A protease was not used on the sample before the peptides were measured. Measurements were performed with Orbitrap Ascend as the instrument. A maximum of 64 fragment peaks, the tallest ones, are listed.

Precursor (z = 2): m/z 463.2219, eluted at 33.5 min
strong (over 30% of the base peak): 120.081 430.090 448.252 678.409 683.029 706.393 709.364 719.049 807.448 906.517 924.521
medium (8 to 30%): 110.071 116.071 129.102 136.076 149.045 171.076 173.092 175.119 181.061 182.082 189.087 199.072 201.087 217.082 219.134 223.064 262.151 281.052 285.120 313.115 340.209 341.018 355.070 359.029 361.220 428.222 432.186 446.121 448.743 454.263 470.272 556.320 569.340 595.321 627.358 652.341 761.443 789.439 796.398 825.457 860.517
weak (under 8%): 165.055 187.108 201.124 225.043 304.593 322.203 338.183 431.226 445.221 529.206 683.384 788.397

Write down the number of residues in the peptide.
The peptide is 9 residues long.

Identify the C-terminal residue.
R, that is, arginine.

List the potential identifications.
ESGGFSVSR
Estimated probability: 0.99

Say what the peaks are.
y4 (448.252), y7 (709.364), imm. F (120.081), y5 (595.321), y2 (262.151), y6 (652.341), y3 (361.220), a2 (189.087), b4-H2O (313.115), y1 (175.119), b2-H2O (199.072), y8 (796.398), b2 (217.082), y4-NH3 (431.226)

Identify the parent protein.
Reticulophagy regulator 2 (RETREG2, Q8NC44), residues 319 to 327.

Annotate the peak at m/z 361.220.
m/z: 361.220 | Ion: y3 | Description: the last 3 residues (VSR), charge 1+

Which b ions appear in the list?
b2.